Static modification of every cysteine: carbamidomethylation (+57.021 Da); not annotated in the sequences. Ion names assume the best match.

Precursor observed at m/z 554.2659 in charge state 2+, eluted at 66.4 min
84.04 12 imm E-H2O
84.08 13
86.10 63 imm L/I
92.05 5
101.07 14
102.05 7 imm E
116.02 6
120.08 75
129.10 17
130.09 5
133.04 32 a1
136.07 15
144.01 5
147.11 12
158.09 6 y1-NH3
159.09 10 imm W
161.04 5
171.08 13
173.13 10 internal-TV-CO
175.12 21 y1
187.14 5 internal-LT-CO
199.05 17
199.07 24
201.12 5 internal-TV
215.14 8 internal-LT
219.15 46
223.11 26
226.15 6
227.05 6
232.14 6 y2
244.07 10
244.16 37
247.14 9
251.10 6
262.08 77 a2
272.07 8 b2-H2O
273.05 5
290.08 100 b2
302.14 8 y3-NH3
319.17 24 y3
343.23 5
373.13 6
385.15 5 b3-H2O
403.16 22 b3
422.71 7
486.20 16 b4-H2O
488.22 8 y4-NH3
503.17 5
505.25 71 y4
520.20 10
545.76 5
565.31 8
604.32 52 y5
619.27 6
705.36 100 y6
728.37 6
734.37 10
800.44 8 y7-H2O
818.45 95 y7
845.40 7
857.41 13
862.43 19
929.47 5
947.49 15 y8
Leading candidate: CELTVWSGR [confident, 99%]
Modified residues: only the fixed ones
Precursor error: -0.6 ppm
Backbone bonds with an ion: 8 of 8
Observed mass: 1106.517 Da

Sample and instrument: The sample: organism: bacterioplankton community (unclassified bacteria); material: seawater, 0.2-3 µm filter fraction (free-living bacteria); setting: coastal North Sea, 1 m depth, spring phytoplankton bloom; time: sampling day 7; time of day: 9 pm (late); fraction: gel slice 19. Digestion enzyme: trypsin. These are HCD spectra acquired on Q Exactive.